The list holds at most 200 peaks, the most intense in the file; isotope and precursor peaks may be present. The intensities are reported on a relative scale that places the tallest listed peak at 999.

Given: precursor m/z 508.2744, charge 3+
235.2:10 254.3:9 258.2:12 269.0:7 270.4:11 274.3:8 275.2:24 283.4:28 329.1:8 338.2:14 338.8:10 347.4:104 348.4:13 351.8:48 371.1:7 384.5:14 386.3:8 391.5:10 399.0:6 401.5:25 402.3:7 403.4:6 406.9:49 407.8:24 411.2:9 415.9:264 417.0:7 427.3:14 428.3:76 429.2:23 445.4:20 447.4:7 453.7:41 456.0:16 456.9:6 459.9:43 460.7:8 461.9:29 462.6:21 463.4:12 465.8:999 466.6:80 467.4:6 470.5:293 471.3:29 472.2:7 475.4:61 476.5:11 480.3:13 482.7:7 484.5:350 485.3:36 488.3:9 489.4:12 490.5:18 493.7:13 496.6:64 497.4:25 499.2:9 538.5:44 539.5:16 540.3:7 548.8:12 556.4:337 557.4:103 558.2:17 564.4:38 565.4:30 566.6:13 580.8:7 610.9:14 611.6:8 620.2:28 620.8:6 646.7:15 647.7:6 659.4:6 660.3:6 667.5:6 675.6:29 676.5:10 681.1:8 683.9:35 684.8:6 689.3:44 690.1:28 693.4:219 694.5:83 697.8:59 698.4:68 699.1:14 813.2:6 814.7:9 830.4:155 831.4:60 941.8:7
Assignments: {"556.4": "y5", "683.9": "y11(2+)", "564.4": "b5", "830.4": "b7 +EH", "484.5": "b8(2+) +H", "538.5": "y5-18", "347.4": "y6(2+) or b6(2+)", "415.9": "y7(2+) or b7(2+)", "693.4": "y6 or b6", "539.5": "y5-18 isotope", "557.4": "y5 isotope", "831.4": "b7 isotope"}
Plausible peptides:
- GVNRHEHHPRVGK: near certain
Precursor error: -0.8 ppm
Bond coverage: 4 of 12
Organism: Oryza sativa
Precursor neutral mass: 1521.801 Da
Order not fixed by the main ion series: G1-V2, N3-H5, E6-H7, P9-K13

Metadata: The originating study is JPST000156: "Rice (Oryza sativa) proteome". organism=Oryza sativa. Recorded for this sample: material: undifferentiated cultured cells; extract: tryptic digest. Proteolysis: trypsin. The measurements were made on LTQ Orbitrap. Fragment tolerance: 0.5 m/z.